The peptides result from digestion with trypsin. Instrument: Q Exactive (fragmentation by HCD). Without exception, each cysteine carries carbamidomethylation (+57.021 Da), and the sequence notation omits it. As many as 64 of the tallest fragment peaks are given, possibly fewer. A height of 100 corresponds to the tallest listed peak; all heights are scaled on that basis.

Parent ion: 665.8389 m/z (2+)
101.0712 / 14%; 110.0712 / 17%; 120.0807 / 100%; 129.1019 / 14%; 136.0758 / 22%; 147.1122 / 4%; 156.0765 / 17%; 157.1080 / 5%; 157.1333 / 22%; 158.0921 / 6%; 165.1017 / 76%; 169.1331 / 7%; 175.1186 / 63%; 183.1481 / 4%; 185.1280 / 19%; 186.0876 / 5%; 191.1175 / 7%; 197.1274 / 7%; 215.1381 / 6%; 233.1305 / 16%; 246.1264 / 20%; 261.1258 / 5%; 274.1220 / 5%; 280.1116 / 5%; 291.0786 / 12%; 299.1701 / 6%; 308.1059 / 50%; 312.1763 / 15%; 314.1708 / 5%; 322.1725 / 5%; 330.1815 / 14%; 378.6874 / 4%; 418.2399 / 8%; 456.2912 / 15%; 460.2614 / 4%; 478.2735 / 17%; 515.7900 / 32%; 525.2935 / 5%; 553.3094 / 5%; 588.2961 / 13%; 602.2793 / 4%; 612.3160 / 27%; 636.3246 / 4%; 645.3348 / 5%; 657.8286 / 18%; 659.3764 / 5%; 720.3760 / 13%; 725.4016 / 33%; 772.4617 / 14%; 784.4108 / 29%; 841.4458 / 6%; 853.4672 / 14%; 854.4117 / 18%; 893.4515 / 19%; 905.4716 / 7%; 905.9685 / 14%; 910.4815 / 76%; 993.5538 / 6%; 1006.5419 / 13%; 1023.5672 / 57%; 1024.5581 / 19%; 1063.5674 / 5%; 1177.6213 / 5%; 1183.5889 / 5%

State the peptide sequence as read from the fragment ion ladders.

The precursor's neutral mass is 1329.663 Da, given m/z 665.8389 and charge 2+.

From a start of water plus a proton (19.018), the y ions read from the C-terminal end:
y1 175.1186: +156.1008 = R
y2 312.1763: +137.0577 = H
y4 525.2935: +213.1172 = a gap that may be G + R, or N + V (this step gives no order)
y5 612.3160: +87.0225 = S
y6 725.4016: +113.0856 = L/I
y7 853.4672: +128.0656 = Q
y8 910.4815: +57.0143 = G
y9 1023.5672: +113.0857 = L/I
y10 1183.5889: +160.0217 = C(+57.02)
From the final y ion to the full peptide (MH+): 147.08 = F

Sequence with mass gaps: FCLGQLS(213.1172 Da)HR. Read L as L or I.

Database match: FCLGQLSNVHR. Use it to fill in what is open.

NV weighs 213.111, for the gap of 213.1172.
Total: 1329.661 Da calculated, 1329.663 Da from the precursor.

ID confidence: near certain
Explained peaks:
- 101.0712: immonium Q
- 110.0712: immonium H
- 120.0807: immonium F
- 157.1080: y1-H2O
- 158.0921: y1-NH3
- 175.1186: y1
- 186.0876: internal GQ
- 246.1264: internal CL-CO
- 274.1220: internal CL
- 280.1116: a2
- 299.1701: internal LGQ
- 308.1059: b2
- 312.1763: y2
- 525.2935: y4
- 612.3160: y5
- 725.4016: y6
- 853.4672: y7
- 893.4515: y8-NH3
- 910.4815: y8
- 1006.5419: y9-NH3
- 1023.5672: y9
- 1183.5889: y10